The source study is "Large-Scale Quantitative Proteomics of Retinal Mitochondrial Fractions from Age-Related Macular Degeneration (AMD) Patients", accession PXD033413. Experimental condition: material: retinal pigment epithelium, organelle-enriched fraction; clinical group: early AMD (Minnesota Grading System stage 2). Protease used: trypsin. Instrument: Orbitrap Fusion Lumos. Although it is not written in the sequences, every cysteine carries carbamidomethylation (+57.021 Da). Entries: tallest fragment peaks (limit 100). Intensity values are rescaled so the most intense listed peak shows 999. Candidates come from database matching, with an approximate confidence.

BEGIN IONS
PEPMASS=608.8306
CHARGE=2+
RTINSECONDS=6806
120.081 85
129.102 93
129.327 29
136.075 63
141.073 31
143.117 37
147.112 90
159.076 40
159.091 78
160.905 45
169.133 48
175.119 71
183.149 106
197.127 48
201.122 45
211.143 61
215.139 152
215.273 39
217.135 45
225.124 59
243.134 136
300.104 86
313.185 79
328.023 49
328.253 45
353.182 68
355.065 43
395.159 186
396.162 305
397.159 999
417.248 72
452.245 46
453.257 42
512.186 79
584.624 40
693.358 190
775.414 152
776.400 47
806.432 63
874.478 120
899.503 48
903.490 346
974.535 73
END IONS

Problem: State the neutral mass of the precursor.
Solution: With 1.00728 as the proton mass, (m/z − 1.00728) × 2 = 1215.647 Da.

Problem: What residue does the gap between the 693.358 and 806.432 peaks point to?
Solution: Measured gap 113.074 versus residue mass 113.084: a match to leucine or isoleucine (L/I).

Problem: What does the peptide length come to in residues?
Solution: Number of residues: 10.

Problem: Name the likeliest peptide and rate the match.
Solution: ELAPLFEELR, 99%

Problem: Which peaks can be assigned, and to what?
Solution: 175.119 y1, 417.248 y3, 693.358 y5, 806.432 y6, 903.490 y7, 452.245 y7^2, 974.535 y8, 243.134 b2, 225.124 b2-H2O, 215.139 a2, 120.081 immonium F

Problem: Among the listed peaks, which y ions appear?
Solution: y1, y3, y5, y6, y7 and y8.